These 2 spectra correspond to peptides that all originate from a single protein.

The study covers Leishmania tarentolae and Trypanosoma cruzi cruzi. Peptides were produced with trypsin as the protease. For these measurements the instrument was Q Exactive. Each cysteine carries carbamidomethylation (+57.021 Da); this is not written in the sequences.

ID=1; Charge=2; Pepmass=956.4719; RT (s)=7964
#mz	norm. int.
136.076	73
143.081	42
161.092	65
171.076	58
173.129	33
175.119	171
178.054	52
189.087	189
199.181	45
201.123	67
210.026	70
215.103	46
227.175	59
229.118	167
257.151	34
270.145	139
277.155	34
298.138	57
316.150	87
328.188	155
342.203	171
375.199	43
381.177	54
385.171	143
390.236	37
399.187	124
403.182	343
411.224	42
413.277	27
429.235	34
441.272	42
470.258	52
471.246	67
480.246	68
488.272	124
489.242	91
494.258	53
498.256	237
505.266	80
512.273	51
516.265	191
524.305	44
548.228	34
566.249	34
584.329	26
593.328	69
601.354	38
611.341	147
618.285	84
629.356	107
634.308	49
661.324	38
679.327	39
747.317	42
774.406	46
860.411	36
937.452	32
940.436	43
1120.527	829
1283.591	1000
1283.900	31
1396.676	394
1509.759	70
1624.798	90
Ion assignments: {"imm Y": 136.076, "a2": 161.092, "b2-H2O": 171.076, "int. TV-CO": 173.129, "y1": 175.119, "b2": 189.087, "int. LL-CO": 199.181, "int. TV": 201.123, "int. VD": 215.103, "int. LL": 227.175, "int. DL": 229.118, "b3-H2O": 270.145, "int. LY": 277.155, "int. TVD-H2O": 298.138, "int. TVD": 316.150, "int. VDL": 328.188, "int. DLL": 342.203, "y3": 375.199, "b4-H2O": 385.171, "int. LLY": 390.236, "b4": 403.182, "int. TVDL": 429.235, "int. VDLL": 441.272, "a5": 488.272, "y4": 489.242, "b5-H2O": 498.256, "int. DLLY": 505.266, "b5": 516.265, "a6": 601.354, "b6-H2O": 611.341, "y5": 618.285, "b6": 629.356, "b7-H2O": 774.406, "y7": 860.411, "y8-NH3": 940.436, "y9": 1120.527, "y10": 1283.591, "y11": 1396.676, "y12": 1509.759, "y13": 1624.798}
First choice: STVDLLYYPLEENAER
Est. probability: 99%

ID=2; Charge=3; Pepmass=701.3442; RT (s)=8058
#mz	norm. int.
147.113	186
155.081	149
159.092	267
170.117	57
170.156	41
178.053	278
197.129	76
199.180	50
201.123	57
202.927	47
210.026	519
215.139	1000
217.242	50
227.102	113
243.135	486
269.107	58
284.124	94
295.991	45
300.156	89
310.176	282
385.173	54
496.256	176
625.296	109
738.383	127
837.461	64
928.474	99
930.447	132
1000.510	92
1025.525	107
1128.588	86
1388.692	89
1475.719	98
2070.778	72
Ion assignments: {"y1": 147.113, "int. GP": 155.081, "imm W": 159.092, "a2": 215.139, "int. PE": 227.102, "b2": 243.135, "int. EGP": 284.124, "b3": 300.156, "y2": 310.176, "int. GPET": 385.173, "y3": 496.256, "y4": 625.296, "y5": 738.383, "y6": 837.461, "y15^2+": 930.447, "y7": 1000.510, "y10": 1388.692, "y11": 1475.719}
First choice: LEGPETSMEKYVLEWYK
Est. probability: 99%

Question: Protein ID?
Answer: Uncharacterized protein (LtaPh_1513400, A0A640KIL4, Leishmania tarentolae).

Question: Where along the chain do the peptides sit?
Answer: LEGPETSMEKYVLEWYK (83-99), STVDLLYYPLEENAER (200-215).

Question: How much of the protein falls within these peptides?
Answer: Coverage by residue: 33 of 295 (11%).